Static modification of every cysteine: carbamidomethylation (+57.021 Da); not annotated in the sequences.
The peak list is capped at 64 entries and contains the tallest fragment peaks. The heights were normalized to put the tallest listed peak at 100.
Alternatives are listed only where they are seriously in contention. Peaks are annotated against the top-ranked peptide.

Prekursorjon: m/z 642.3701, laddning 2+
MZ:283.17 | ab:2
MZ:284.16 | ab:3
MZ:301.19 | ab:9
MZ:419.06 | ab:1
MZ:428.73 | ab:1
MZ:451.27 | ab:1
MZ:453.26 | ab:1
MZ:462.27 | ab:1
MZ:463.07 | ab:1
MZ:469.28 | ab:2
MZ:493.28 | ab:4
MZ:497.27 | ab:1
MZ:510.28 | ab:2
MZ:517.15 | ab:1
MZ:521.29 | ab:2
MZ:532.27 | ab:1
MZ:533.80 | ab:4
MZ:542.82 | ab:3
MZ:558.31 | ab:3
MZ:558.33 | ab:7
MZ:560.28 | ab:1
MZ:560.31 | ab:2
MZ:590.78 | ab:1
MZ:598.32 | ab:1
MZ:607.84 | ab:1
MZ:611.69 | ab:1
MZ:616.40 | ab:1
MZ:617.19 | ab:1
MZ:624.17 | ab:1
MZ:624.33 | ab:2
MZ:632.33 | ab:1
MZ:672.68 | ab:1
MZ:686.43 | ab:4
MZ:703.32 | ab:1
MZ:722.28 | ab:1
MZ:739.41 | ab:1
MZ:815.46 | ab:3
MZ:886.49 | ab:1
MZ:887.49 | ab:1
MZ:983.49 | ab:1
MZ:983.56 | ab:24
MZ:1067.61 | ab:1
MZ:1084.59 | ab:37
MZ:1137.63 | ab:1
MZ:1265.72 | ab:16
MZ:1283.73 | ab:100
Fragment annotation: 283.17 (b(3)-H2O) | 284.16 (b(3)-NH3) | 301.19 (b(3)) | 451.27 (b(5)-H2O) | 469.28 (b(5)) | 533.80 (b(11)++) | 558.33 (y(6)) | 560.31 (b(12)-H2O++) | 598.32 (b(6)) | 686.43 (y(7)) | 815.46 (y(8)) | 886.49 (y(9)) | 983.56 (y(10)) | 1084.59 (y(11)) | 1137.63 (b(12)) | 1283.73 (parent)
Proposed sequence: AKTPAEKPATAAK
ID confidence: confident, 99%
Next best: -
Modified residues: none
Calculated monoisotopic mass: 1282.7245 Da
Mass error: +0.9 ppm
Bond coverage: 8 of 12
Source protein: ATP synthase subunit beta (atpD, Q9A2V9)
Position in protein: 2-14

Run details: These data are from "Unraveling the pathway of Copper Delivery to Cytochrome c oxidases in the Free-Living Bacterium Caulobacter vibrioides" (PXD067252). The sample was taken from Caulobacter vibrioides NA1000. Conditions of this sample: strain: NA1000; material: whole cells. Protein cleavage by trypsin. These spectra were measured on timsTOF Pro.